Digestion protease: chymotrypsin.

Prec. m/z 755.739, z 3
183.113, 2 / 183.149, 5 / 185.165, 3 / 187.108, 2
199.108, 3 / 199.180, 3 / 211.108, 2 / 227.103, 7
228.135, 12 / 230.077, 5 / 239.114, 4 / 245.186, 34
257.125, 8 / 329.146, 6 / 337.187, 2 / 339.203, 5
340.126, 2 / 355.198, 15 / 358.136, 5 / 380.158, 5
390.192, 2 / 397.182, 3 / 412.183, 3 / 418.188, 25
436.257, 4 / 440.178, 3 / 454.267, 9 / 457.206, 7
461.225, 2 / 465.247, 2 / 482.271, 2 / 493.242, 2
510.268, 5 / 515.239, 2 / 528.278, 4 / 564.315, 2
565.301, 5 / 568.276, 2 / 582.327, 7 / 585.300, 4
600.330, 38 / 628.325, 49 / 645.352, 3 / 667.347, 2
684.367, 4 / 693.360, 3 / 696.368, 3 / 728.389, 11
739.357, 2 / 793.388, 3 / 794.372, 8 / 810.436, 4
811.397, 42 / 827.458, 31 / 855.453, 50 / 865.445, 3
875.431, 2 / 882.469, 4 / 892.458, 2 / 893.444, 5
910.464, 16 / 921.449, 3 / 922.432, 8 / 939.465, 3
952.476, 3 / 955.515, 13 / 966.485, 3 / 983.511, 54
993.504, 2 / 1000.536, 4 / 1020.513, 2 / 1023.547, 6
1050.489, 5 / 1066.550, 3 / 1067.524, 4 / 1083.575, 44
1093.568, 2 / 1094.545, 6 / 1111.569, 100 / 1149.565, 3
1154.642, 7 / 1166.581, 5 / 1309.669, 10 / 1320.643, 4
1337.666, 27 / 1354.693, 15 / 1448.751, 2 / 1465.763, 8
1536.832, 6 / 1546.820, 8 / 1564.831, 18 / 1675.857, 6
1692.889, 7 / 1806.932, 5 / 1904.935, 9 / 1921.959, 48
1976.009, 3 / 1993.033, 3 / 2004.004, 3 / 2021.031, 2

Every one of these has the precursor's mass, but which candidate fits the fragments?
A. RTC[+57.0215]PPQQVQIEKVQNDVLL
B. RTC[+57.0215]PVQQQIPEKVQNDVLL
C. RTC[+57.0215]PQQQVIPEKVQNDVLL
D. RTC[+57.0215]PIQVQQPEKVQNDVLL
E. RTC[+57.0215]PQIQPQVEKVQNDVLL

Answer: D
b and y ions that find a matching peak: 11 for A, 12 for B, 12 for C, 15 for D and 10 for E.

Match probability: 0.99
Fragment matches: 199.108 (internal PE-CO); 227.103 (internal PE); 228.135 (internal QV); 230.077 (internal ND); 245.186 (y2); 257.125 (internal QQ); 329.146 (internal NDV); 337.187 (internal PEK-H2O); 339.203 (internal PIQ); 355.198 (internal PEK); 358.136 (internal QND); 390.192 (a3); 418.188 (b3); 454.267 (internal PEKV); 457.206 (internal VQND); 515.239 (b4); 582.327 (internal PEKVQ); 600.330 (a5); 628.325 (b5); 696.368 (internal PEKVQN); 739.357 (b6-NH3); 810.436 (y14-H2O 2+); 827.458 (a7); 855.453 (b7); 952.476 (b16-H2O 2+); 955.515 (a8); 966.485 (b8-NH3); 983.511 (b8); 1083.575 (a9); 1093.568 (b9-H2O); 1094.545 (b9-NH3); 1111.569 (b9); 1154.642 (y10); 1309.669 (a11); 1320.643 (b11-NH3); 1337.666 (b11); 1465.763 (b12); 1536.832 (a13); 1546.820 (b13-H2O); 1564.831 (b13); 1675.857 (b14-NH3); 1692.889 (b14); 1806.932 (b15); 1904.935 (b16-NH3); 1921.959 (b16); 1993.033 (a17); 2004.004 (b17-NH3); 2021.031 (b17)